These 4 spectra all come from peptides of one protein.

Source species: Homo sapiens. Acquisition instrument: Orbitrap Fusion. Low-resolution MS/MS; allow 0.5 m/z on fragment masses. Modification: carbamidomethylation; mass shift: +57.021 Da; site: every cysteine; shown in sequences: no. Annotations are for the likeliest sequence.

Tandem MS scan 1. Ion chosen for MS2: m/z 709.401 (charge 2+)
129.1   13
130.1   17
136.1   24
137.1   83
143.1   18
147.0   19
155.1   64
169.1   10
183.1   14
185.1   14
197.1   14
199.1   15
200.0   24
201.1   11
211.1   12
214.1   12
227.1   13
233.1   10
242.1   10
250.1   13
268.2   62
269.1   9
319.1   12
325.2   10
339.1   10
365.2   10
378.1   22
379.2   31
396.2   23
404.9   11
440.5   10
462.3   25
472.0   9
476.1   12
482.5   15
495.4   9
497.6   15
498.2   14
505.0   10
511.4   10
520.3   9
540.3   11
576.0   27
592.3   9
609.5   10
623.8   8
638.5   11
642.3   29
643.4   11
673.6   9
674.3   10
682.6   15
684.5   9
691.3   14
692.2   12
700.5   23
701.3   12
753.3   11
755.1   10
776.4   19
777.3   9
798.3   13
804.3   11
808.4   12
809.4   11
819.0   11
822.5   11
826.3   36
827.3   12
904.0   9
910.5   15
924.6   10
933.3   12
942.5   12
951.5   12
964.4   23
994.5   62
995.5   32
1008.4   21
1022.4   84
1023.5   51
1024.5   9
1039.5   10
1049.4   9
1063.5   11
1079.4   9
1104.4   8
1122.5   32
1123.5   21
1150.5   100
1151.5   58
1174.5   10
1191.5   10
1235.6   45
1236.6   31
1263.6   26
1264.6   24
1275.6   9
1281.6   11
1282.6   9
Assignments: 155.1 is y1 +K[Label:13C(6)15N(2)] | 268.2 is y2 +L | 396.2 is y3 +Q | 592.3 is y5 +PV | 776.4 is y7 +PS | 942.5 is y8 +R[Label:13C(6)15N(4)] | 1275.6 is y11 +GFE | 638.5 is y11++ | 143.1 is b2 +AA | 200.0 is b3 +G | 476.1 is b5 +FE | 642.3 is b6 +R[Label:13C(6)15N(4)] | 826.3 is b8 +PS | 1022.4 is b10 +PV | 1150.5 is b11 +Q | 1263.6 is b12 +L | 137.1 is y1-H2O | 379.2 is y3-NH3 | 808.4 is b8-H2O | 319.1 is a4 | 700.5 is parent-H2O++ | 643.4 is b6 iso1 | 777.3 is y7 iso1 | 827.3 is b8 iso1 | 1023.5 is b10 iso1 | 1151.5 is b11 iso1 | 1264.6 is b12 iso1
ID: AAGFER[Label:13C(6)15N(4)]PSPVQLK[Label:13C(6)15N(2)], 99%

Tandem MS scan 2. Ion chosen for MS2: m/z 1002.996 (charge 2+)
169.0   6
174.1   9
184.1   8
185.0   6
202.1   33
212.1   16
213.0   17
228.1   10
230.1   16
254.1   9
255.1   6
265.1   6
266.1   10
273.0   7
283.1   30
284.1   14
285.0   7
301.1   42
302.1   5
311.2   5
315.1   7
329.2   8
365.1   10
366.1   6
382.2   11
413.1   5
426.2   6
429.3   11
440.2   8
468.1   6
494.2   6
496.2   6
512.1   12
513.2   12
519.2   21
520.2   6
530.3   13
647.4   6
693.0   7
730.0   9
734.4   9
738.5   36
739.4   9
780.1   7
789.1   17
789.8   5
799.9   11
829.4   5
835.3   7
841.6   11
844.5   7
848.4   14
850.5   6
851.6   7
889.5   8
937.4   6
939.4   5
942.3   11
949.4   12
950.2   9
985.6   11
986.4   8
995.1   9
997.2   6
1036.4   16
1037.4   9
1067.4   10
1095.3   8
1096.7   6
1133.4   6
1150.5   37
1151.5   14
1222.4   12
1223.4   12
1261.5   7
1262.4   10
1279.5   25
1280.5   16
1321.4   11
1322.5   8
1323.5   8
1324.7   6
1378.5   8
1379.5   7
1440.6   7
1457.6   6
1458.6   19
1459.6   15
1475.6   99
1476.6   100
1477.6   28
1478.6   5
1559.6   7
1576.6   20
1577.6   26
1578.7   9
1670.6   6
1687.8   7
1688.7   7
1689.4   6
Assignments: 254.1 is y2 +VK[Label:13C(6)15N(2)] | 382.2 is y3 +Q | 519.2 is y4 +H | 647.4 is y5 +Q | 734.4 is y6 +S | 848.4 is y7 +N | 949.4 is y8 +T | 1036.4 is y9 +S | 1150.5 is y10 +N | 1279.5 is y11 +E | 1378.5 is y12 +V | 1475.6 is y13 +P | 738.5 is y13++ | 1576.6 is y14 +T | 789.1 is y14++ | 202.1 is b2 +NS | 301.1 is b3 +V | 429.3 is b4 +Q | 530.3 is b5 +T | 365.1 is y3-NH3 | 1133.4 is y10-NH3 | 1261.5 is y11-H2O | 1262.4 is y11-NH3 | 1457.6 is y13-H2O | 1559.6 is y14-NH3 | 1687.8 is y15-NH3 | 184.1 is b2-H2O | 283.1 is b3-H2O | 512.1 is b5-H2O | 174.1 is a2 | 273.0 is a3 | 1458.6 is y13-NH3 or a14 | 520.2 is y4 iso1 | 950.2 is y8 iso1 | 1037.4 is y9 iso1 | 1151.5 is y10 iso1 | 1280.5 is y11 iso1 | 1379.5 is y12 iso1 | 1476.6 is y13 iso1 | 1688.7 is y15-NH3 iso1
ID: NSVQTPVENSTNSQHQVK[Label:13C(6)15N(2)], 99%

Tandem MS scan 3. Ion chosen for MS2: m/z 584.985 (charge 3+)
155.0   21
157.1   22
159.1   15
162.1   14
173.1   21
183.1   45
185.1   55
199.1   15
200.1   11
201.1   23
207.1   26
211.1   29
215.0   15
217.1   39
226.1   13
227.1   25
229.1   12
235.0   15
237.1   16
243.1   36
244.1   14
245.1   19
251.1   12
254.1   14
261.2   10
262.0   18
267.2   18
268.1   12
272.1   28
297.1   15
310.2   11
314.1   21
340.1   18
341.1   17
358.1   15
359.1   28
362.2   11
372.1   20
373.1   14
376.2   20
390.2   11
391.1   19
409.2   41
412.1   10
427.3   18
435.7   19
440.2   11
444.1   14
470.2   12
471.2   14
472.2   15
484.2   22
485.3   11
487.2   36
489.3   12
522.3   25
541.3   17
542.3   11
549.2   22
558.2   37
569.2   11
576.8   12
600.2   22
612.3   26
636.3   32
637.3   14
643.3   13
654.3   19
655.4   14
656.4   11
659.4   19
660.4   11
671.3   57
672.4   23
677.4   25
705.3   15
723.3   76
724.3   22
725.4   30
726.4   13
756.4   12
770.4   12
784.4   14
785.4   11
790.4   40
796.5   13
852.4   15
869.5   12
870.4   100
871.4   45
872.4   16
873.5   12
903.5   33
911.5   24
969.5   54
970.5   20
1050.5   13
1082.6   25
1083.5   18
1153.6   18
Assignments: 185.1 is y1 +R[Label:13C(6)15N(4)] | 272.1 is y2 +S | 409.2 is y3 +H | 522.3 is y4 +L | 636.3 is y5 +N | 723.3 is y6 +S | 870.4 is y7 +F | 435.7 is y7++ | 969.5 is y8 +V | 1082.6 is y9 +L | 1153.6 is y10 +A | 211.1 is b2 +IP | 358.1 is b3 +F | 472.2 is b4 +N | 600.2 is b5 +Q | 671.3 is b6 +A | 784.4 is b7 +L | 254.1 is y2-H2O | 340.1 is b3-H2O | 654.3 is b6-NH3 | 183.1 is a2 | 643.3 is a6 | 637.3 is y5 iso1 | 672.4 is b6 iso1 | 724.3 is y6 iso1 | 871.4 is y7 iso1 | 970.5 is y8 iso1 | 1083.5 is y9 iso1
ID: IPFNQALVFSNLHSR[Label:13C(6)15N(4)], 99%

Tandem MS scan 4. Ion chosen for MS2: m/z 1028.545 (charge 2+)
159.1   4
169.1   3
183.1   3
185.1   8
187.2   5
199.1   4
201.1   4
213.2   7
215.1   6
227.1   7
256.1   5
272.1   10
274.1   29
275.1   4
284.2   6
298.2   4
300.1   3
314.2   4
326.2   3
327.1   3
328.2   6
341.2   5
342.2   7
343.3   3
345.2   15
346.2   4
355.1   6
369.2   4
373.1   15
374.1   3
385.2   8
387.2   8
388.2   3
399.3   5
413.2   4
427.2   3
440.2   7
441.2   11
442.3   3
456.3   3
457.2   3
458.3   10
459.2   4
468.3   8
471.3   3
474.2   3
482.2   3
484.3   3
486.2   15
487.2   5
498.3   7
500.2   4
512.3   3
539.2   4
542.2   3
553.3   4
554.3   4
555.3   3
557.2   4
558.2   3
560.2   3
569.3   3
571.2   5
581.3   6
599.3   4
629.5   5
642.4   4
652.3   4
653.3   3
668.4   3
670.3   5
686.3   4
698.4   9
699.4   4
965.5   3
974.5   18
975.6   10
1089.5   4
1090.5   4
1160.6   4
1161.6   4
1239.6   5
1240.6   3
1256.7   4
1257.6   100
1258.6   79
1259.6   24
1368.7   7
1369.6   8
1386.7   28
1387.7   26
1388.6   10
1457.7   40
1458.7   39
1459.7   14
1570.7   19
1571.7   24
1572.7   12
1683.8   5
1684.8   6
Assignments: 185.1 is y1 +R[Label:13C(6)15N(4)] | 272.1 is y2 +S | 385.2 is y3 +L | 498.3 is y4 +L | 698.4 is y6 +SL | 974.5 is y8 +FE | 1089.5 is y9 +D | 1160.6 is y10 +A | 1257.6 is y11 +P | 1386.7 is y12 +E | 1457.7 is y13 +A | 1570.7 is y14 +L | 1683.8 is y15 +L | 159.1 is b2 +TG | 274.1 is b3 +D | 373.1 is b4 +V | 486.2 is b5 +L | 599.3 is b6 +L | 670.3 is b7 +A | 1239.6 is y11-H2O | 1368.7 is y12-H2O | 1369.6 is y12-NH3 | 256.1 is b3-H2O | 355.1 is b4-H2O | 468.3 is b5-H2O | 581.3 is b6-H2O | 652.3 is b7-H2O | 345.2 is a4 | 458.3 is a5 | 571.2 is a6 | 642.4 is a7 | 374.1 is b4 iso1 | 487.2 is b5 iso1 | 699.4 is y6 iso1 | 975.6 is y8 iso1 | 1090.5 is y9 iso1 | 1161.6 is y10 iso1 | 1258.6 is y11 iso1 | 1387.7 is y12 iso1 | 1458.7 is y13 iso1 | 1684.8 is y15 iso1
ID: TGDVLLAEPADFESLLLSR[Label:13C(6)15N(4)], 99%

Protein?
Probable ATP-dependent RNA helicase DDX20 (DDX20, Q9UHI6).

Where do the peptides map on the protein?
TGDVLLAEPADFESLLLSR (53-71), AAGFERPSPVQLK (79-91), IPFNQALVFSNLHSR (307-321), NSVQTPVENSTNSQHQVK (548-565).

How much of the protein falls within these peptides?
Residue count: 65 covered of 824 total (8%).